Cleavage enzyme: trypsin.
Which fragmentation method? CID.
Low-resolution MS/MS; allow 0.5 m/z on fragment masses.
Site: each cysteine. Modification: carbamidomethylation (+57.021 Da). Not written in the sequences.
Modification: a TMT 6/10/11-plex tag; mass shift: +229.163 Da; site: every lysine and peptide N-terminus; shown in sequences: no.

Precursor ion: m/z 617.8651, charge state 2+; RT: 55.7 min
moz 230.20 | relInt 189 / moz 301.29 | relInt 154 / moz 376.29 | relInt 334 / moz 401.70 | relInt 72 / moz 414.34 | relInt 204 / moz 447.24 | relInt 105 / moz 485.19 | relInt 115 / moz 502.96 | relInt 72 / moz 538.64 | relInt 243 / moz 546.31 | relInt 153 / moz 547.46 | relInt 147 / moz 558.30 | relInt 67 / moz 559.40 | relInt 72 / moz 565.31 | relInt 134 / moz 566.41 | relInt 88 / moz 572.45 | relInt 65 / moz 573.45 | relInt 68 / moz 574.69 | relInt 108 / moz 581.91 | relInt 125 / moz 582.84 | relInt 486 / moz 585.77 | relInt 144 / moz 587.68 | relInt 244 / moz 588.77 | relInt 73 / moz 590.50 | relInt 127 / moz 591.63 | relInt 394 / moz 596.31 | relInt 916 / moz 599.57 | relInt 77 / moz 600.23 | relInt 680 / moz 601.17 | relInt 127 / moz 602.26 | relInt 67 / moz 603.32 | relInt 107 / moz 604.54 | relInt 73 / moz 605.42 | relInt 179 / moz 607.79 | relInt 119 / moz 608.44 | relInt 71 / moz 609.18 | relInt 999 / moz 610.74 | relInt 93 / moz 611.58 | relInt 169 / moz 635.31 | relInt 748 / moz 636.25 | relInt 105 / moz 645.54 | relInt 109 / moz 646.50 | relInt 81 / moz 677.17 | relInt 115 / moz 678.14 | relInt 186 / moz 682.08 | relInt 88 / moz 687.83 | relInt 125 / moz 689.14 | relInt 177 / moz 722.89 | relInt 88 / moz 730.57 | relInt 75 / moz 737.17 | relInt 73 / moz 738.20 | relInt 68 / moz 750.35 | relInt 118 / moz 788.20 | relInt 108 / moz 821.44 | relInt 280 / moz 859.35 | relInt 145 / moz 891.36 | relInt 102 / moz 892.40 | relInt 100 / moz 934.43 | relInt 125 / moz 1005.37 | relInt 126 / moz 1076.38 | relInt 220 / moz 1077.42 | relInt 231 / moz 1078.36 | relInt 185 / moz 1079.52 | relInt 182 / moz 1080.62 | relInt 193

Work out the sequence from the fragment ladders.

The precursor ion (m/z 617.8651, charge 2+) has a neutral mass of 1233.716 Da.

y ions read from the C-terminal end; the starting point is water plus a proton (19.018):
y1 376.29: +357.27 = K(+229.16)
y3 635.31: +259.02 = maybe C(+57.02) + V, or M + Q; order not shown
y4 750.35: +115.04 = D
y5 821.44: +71.09 = A
y6 934.43: +112.99 = L/I
How far from the last y ion to MH+? 300.29 = A with the terminal +229.16

b series | from N-terminus | start H+ (1.007):
b1 301.29: +300.28 = A with the terminal +229.16
b2 414.34: +113.05 = L/I
b3 485.19: +70.85 = A
b4 600.23: +115.04 = D
b6 859.35: +259.12 = maybe C(+57.02) + V, or M + Q; order not shown
MH+ - H2O - last b ion: 357.36 = K(+229.16)

What the steps support is ALAD[259.12]K; they leave the rest open. Read L as L or I.

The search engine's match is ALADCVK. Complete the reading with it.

The gap of 259.12 is C(+57.02)V, calculated 259.099.
The whole peptide comes to 1233.716 Da, against 1233.716 measured.

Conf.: almost certain, 98%
Peak identities: 301.29 -> b1+; 376.29 -> y1+; 414.34 -> b2+; 485.19 -> b3+; 572.45 -> a4+; 600.23 -> b4+; 601.17 -> b4+ isotope; 609.18 -> parent-H2O++; 635.31 -> y3+; 636.25 -> y3+ isotope; 750.35 -> y4+; 821.44 -> y5+; 859.35 -> b6+; 934.43 -> y6+